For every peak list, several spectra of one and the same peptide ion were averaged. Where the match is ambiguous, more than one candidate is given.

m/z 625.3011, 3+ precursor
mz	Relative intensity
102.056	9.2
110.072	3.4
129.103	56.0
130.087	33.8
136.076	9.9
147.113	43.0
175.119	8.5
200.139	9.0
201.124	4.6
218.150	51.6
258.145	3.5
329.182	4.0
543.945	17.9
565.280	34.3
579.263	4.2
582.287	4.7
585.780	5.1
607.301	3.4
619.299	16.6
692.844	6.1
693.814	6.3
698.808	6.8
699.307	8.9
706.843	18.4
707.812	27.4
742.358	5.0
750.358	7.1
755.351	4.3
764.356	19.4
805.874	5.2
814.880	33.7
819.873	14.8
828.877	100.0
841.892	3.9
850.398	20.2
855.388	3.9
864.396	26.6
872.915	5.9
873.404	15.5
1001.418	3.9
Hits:
- EDAEREAAERQELEAK: 90%
Modified residues: none
Explained intensity: 71%
Fragment annotation: 102.06 = a1, 129.10 = y1-H2O, 130.09 = y1-NH3, 147.11 = y1, 200.14 = y2-H2O, 201.12 = y2-NH3, 218.15 = y2, 329.18 = y3-H2O, 543.95 = y14(3+), 579.26 = b10(2+), 582.29 = y15(3+), 619.30 = precursor-H2O(3+), 698.81 = b12-H2O(2+), 699.31 = b12-NH3(2+), 707.81 = b12(2+), 755.35 = b13-H2O(2+), 764.36 = b13(2+), 819.87 = b14-H2O(2+), 828.88 = b14(2+), 855.39 = b15-H2O(2+), 864.40 = b15(2+), 1001.42 = b9

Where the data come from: Origin (species): Escherichia coli. Fragmented using HCD.